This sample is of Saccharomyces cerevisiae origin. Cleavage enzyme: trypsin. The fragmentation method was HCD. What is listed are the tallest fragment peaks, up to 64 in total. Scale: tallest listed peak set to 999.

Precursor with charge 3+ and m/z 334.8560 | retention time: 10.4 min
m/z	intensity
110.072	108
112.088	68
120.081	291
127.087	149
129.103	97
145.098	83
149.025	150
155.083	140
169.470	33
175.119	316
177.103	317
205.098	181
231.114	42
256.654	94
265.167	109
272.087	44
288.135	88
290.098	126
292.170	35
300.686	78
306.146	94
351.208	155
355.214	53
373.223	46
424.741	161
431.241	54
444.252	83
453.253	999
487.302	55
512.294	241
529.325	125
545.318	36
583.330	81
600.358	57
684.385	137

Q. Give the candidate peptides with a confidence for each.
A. PGFTAPTRR (0.99)

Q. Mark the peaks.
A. y1 (175.119); y4 (529.325); y4++ (265.167); y5 (600.358); y5++ (300.686); y6++ (351.208); y7++ (424.741); y8++ (453.253); b2 (155.083); y4-NH3 (512.294); y4-NH3++ (256.654); y5-NH3 (583.330); y5-NH3++ (292.170); y6-NH3 (684.385); y8-H2O++ (444.252); a2 (127.087); internal GF-CO (177.103); internal GF (205.098); internal GFT-H2O (288.135); internal GFT (306.146); R-NH3 immonium (112.088); F immonium (120.081)

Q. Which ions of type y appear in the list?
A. y1, y4, y5, y6, y7 and y8.